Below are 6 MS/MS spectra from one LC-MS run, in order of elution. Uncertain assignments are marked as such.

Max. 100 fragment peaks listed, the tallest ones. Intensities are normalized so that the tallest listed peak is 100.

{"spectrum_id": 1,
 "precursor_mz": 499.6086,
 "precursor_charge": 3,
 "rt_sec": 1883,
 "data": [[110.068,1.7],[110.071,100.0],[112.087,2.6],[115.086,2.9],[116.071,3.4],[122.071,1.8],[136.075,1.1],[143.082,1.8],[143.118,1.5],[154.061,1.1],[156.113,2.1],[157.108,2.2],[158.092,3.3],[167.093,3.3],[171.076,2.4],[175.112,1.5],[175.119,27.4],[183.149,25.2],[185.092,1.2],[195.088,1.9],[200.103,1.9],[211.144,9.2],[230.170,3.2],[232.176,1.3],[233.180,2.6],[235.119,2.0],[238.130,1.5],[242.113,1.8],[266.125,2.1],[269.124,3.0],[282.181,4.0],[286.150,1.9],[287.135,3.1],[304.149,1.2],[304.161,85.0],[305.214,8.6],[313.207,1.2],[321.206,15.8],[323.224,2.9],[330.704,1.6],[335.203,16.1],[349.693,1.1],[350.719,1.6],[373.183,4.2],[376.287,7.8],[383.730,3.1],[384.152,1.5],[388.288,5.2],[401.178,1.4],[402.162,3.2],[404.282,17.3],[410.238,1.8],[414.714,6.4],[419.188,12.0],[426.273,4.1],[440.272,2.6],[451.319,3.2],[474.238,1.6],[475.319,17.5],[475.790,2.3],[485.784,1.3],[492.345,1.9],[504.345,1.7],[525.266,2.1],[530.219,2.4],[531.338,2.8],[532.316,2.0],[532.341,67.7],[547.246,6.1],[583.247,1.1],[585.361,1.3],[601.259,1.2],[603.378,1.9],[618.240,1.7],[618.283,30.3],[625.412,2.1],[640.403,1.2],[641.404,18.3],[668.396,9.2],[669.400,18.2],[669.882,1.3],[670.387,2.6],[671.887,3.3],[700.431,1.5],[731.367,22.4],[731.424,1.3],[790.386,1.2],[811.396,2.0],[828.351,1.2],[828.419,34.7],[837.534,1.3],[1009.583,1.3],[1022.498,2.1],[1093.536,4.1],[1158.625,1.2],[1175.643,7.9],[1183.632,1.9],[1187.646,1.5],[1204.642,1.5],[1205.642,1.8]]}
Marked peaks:
* 110.071 = imm(H)
* 112.087 = imm(R-NH3)
* 157.108 = y1-H2O
* 158.092 = y1-NH3
* 167.093 = int(GH-CO)
* 175.119 = y1
* 183.149 = int(PL-CO)
* 195.088 = int(GH)
* 200.103 = int(AQ)
* 211.144 = int(PL)
* 235.119 = int(HP)
* 266.125 = int(AGH)
* 282.181 = int(PLA)
* 286.150 = y2-H2O
* 287.135 = y2-NH3
* 304.161 = y2
* 305.214 = intact tag
* 335.203 = b4²⁺
* 376.287 = a1
* 383.730 = b5²⁺
* 401.178 = y3-H2O
* 402.162 = y3-NH3
* 404.282 = b1
* 410.238 = int(PLAQ)
* 414.714 = y7²⁺
* 419.188 = y3
* 440.272 = b6²⁺
* 474.238 = y8-H2O²⁺
* 475.319 = b2
* 475.790 = b7²⁺
* 504.345 = a3
* 525.266 = int(PLAQN[+0.9840])
* 530.219 = y4-NH3
* 532.341 = b3
* 547.246 = y4
* 601.259 = y5-NH3
* 618.283 = y5
* 641.404 = a4
* 669.400 = b4
* 731.367 = y6
* 811.396 = y7-NH3
* 828.419 = y7
* 1022.498 = y9
* 1093.536 = y10
* 1175.643 = b9-H2O
Best candidate: [+304.2071]-VAGHPLAQN[+0.9840]ER
Assignment confidence: 99%
Matched intensity: 82%

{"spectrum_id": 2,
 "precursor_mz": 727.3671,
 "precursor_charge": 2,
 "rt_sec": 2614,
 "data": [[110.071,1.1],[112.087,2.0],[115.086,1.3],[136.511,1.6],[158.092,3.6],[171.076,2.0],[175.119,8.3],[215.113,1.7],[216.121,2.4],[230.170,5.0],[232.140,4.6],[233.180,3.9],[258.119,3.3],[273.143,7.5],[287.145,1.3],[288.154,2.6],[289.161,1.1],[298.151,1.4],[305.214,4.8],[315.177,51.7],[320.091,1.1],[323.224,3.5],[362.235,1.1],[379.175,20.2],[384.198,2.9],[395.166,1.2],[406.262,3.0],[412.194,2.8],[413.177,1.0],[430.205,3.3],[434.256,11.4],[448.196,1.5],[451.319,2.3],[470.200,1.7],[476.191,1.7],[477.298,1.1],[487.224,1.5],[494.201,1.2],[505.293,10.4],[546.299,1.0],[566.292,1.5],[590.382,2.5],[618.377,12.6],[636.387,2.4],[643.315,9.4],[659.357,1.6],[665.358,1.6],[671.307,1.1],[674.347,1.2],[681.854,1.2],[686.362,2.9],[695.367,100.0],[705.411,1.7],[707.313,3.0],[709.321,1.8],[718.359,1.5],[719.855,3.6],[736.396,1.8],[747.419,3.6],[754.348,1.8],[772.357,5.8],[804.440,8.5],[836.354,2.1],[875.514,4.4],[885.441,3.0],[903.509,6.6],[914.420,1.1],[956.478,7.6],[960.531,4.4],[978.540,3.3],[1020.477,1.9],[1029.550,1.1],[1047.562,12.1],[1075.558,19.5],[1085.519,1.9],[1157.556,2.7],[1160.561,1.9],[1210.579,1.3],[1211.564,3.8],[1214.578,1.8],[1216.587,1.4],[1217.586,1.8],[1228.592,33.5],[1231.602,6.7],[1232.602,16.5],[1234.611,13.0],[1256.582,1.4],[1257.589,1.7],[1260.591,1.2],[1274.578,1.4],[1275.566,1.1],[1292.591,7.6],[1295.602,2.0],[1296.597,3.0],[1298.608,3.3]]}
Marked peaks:
* 112.087 = imm(R-NH3)
* 158.092 = y1-NH3
* 175.119 = y1
* 215.113 = y2-NH3
* 232.140 = y2
* 305.214 = intact tag
* 315.177 = y3-CH4SO
* 320.091 = int(GDM[+15.9949])
* 379.175 = y3
* 406.262 = a1
* 430.205 = y4-CH4SO
* 434.256 = b1
* 476.191 = y4-H2O
* 477.298 = a2
* 487.224 = y5-CH4SO
* 494.201 = y4
* 505.293 = b2
* 590.382 = a3
* 618.377 = b3
* 643.315 = y7-CH4SO
* 695.367 = prec-CH4SO²⁺
* 707.313 = y7
* 718.359 = prec-H2O²⁺
* 747.419 = b4
* 772.357 = y8-CH4SO
* 804.440 = b5
* 836.354 = y8
* 875.514 = a6
* 885.441 = y9-CH4SO
* 903.509 = b6
* 956.478 = y10-CH4SO
* 960.531 = b7
* 1020.477 = y10
* 1047.562 = a8
* 1075.558 = b8
Best candidate: [+304.2071]-EALQ[+0.9840]GVGDM[+15.9949]GR
Assignment confidence: 99%
Matched intensity: 64%

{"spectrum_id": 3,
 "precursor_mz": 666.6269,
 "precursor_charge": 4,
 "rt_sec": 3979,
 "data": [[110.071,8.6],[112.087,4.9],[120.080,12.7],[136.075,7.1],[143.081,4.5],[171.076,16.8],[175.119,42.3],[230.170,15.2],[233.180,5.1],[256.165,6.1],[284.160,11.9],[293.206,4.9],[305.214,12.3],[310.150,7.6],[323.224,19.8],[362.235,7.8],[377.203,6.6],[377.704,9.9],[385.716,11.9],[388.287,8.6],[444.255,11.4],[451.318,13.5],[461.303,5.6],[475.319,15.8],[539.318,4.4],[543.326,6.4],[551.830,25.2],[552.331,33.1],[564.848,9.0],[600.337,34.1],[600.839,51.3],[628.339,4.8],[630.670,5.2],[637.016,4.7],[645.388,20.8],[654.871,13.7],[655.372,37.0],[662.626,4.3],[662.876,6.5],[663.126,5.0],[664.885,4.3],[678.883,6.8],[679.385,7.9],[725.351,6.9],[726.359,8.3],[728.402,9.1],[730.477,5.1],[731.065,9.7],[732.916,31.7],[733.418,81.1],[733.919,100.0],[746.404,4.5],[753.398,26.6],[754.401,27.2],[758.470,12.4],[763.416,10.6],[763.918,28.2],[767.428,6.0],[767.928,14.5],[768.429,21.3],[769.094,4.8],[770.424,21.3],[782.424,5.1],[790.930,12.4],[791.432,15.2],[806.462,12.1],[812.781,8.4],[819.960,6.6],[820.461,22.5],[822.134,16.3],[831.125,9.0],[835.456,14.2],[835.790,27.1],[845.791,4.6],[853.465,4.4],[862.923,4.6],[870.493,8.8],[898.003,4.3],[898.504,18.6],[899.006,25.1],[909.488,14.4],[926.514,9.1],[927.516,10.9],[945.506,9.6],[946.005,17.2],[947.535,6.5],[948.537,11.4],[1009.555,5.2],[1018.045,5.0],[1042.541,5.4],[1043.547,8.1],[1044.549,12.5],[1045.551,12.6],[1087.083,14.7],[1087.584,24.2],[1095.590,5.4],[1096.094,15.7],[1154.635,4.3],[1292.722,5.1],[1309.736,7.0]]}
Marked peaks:
* 112.087 = imm(R-NH3)
* 175.119 = y1
* 256.165 = int(VGV)
* 284.160 = int(LP[+15.9949]G)
* 305.214 = intact tag
* 362.235 = b1
* 377.203 = y7-NH3²⁺
* 385.716 = y7²⁺
* 444.255 = y4
* 475.319 = b2
* 539.318 = int(P[+15.9949]GLVGV)
* 600.337 = b9²⁺
* 645.388 = b4
* 654.871 = y13²⁺
* 730.477 = a5
* 732.916 = y15²⁺
* 753.398 = y7-NH3
* 758.470 = b5
* 763.416 = b13²⁺
* 770.424 = y7
* 819.960 = b14²⁺
* 898.003 = b16²⁺
* 909.488 = y9-NH3
* 926.514 = y9
* 947.535 = b17²⁺
Best candidate: [+304.2071]-GLP[+15.9949]GLP[+15.9949]GRDGVP[+15.9949]GLVGVP[+15.9949]GRP[+15.9949]GVR
Assignment confidence: 75%
Not ruled out: something else (25%)

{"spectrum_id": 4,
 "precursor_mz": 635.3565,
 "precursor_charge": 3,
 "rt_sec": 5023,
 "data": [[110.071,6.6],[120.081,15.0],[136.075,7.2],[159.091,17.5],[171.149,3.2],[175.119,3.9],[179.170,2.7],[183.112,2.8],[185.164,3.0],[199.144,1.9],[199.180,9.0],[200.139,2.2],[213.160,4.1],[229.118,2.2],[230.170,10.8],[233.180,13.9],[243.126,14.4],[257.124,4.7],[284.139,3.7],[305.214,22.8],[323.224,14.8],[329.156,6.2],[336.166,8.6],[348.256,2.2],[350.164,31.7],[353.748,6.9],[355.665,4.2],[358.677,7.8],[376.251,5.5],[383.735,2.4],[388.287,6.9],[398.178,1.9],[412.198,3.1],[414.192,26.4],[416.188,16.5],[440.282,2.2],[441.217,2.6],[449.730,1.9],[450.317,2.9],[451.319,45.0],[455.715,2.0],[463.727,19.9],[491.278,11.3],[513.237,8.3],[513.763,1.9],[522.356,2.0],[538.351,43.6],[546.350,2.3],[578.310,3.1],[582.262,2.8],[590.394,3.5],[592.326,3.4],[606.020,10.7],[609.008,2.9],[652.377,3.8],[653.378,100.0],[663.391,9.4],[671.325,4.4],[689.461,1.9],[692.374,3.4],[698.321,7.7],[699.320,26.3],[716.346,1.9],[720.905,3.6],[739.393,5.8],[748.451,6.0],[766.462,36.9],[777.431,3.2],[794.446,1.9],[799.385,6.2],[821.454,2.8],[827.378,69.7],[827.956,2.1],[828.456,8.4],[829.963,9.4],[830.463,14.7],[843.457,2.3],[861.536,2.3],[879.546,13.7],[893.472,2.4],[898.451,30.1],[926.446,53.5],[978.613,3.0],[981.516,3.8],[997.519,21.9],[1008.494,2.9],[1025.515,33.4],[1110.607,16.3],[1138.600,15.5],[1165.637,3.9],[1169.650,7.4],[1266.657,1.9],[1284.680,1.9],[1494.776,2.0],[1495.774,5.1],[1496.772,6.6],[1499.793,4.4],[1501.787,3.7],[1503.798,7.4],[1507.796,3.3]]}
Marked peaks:
* 159.091 = imm(W)
* 171.149 = int(VV-CO)
* 185.164 = int(VL-CO)
* 199.144 = int(VV)
* 213.160 = int(VL)
* 229.118 = int(LD)
* 257.124 = b5²⁺
* 284.139 = int(PW)
* 305.214 = intact tag
* 329.156 = b3
* 350.164 = b6²⁺
* 383.735 = y4²⁺
* 398.178 = b4-H2O
* 412.198 = int(PWQ)
* 414.192 = b7²⁺
* 416.188 = b4
* 451.319 = y1
* 463.727 = b8²⁺
* 513.237 = b5
* 538.351 = y2
* 653.378 = y3
* 671.325 = a6
* 699.320 = b6
* 748.451 = y4-H2O
* 766.462 = y4
* 799.385 = a7
* 827.378 = b7
* 861.536 = y5-H2O
* 879.546 = y5
* 898.451 = a8
* 926.446 = b8
* 978.613 = y6
* 997.519 = a9
* 1008.494 = b9-NH3
* 1025.515 = b9
* 1110.607 = a10
* 1138.600 = b10
Best candidate: RGDSPWQVVLLDSK[+304.2071]
Assignment confidence: 99%
Matched intensity: 68%

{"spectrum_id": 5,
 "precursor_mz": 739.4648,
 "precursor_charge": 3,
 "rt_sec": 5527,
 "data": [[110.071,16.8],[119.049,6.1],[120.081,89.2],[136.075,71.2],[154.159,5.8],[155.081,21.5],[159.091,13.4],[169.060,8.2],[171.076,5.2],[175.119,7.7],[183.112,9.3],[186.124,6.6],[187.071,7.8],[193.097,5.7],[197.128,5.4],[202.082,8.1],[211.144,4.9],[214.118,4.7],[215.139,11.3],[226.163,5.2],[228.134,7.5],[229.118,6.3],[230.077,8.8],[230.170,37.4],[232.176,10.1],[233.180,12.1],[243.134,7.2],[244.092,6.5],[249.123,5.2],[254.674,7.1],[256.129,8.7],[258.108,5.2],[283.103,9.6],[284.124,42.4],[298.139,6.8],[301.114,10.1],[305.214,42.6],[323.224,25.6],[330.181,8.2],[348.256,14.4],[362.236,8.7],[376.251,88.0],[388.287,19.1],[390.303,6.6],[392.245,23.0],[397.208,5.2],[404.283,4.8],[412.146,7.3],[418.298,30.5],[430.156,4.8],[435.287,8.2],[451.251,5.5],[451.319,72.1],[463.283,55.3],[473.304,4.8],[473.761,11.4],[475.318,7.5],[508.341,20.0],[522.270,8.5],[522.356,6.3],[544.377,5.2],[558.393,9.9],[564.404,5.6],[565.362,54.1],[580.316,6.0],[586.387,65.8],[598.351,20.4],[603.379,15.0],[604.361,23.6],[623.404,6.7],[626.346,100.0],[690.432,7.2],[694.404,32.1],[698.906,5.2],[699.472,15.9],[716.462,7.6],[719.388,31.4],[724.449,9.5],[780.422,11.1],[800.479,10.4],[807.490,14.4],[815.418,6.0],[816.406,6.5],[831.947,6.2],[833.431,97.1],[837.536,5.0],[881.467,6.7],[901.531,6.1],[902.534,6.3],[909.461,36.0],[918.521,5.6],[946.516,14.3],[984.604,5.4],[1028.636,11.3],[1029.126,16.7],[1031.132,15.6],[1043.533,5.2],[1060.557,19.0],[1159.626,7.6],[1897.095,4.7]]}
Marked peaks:
* 120.081 = imm(F)
* 226.163 = y1²⁺
* 305.214 = intact tag
* 362.236 = b1
* 451.319 = y1
* 522.356 = y2
* 544.377 = a3
* 623.404 = y3
* 690.432 = b7²⁺
* 724.449 = y4
* 800.479 = b5
* 837.536 = y5
* 984.604 = y6
Best candidate: [+304.2071]-GPLLN[+0.9840]K[+304.2071]FLTTAK[+304.2071]
Assignment confidence: 85%
Not ruled out: something else (15%)
Matched intensity: 16%

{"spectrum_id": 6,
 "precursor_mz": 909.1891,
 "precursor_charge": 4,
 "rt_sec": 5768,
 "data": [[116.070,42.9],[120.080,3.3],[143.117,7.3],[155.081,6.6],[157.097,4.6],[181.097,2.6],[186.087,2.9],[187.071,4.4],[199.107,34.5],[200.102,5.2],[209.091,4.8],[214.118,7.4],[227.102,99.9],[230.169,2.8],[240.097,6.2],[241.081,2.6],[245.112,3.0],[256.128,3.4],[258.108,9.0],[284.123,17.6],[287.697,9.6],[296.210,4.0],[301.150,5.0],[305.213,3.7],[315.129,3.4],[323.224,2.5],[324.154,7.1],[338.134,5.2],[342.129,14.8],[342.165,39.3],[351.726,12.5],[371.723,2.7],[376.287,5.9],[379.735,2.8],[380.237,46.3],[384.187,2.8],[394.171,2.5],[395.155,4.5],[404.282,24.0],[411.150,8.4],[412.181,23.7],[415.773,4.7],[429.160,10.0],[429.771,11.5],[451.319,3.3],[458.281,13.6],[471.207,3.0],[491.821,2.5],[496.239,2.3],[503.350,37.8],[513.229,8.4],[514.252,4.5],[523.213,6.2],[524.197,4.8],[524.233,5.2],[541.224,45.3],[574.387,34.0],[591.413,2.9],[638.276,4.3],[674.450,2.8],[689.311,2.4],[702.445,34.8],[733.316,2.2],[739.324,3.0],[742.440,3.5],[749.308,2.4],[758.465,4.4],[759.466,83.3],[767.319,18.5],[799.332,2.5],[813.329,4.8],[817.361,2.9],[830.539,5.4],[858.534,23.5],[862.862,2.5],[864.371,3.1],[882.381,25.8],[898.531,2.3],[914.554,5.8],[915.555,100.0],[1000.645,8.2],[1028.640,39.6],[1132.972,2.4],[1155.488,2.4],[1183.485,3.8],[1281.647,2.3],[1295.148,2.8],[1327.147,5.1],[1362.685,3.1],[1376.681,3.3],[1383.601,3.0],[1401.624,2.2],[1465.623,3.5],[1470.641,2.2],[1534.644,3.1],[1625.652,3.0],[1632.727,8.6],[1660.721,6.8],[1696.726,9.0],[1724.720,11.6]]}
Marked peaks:
* 116.070 = y1
* 120.080 = imm(F)
* 155.081 = int(PG)
* 157.097 = int(GV)
* 186.087 = int(QG)
* 187.071 = int(AD)
* 200.102 = int(AQ)
* 214.118 = int(GVG)
* 227.102 = y2-H2O
* 240.097 = int(EQ-H2O)
* 245.112 = y2
* 258.108 = int(EQ)
* 284.123 = int(PGE)
* 305.213 = intact tag
* 315.129 = int(GEQ)
* 324.154 = y3-H2O
* 342.129 = int(PED)
* 342.165 = y3
* 376.287 = a1
* 404.282 = b1
* 412.181 = int(PGEQ)
* 429.160 = int(PEDS)
* 471.207 = y4
* 503.350 = b2
* 541.224 = int(PGEQE)
* 574.387 = b3
* 638.276 = int(PGEQEP)
* 674.450 = a4
* 689.311 = int(PEDSIF)
* 702.445 = b4
* 733.316 = y13-H2O²⁺
* 742.440 = b5-NH3
* 759.466 = b5
* 767.319 = y7-H2O
* 830.539 = a6
* 858.534 = b6
* 864.371 = y8-H2O
* 882.381 = y8
* 898.531 = b7-NH3
* 915.555 = b7
* 1000.645 = a8
* 1028.640 = b8
* 1327.147 = b22²⁺
* 1376.681 = b23²⁺
* 1465.623 = y13-H2O
Best candidate: [+304.2071]-VVAQGVGIPEDSIFTM[+15.9949]ADRGEC[+57.0215]VPGEQEPEP
Assignment confidence: 80%
Not ruled out: [+304.2071]-VVAQGVGIP[+15.9949]EDSIFTMADRGEC[+57.0215]VPGEQEPEP (20%)
The doubt is over which residue is modified.

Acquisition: Derived from Homo sapiens. Proteolytic enzyme: trypsin. The spectra come from Orbitrap Exploris 480, and fragmentation was by HCD.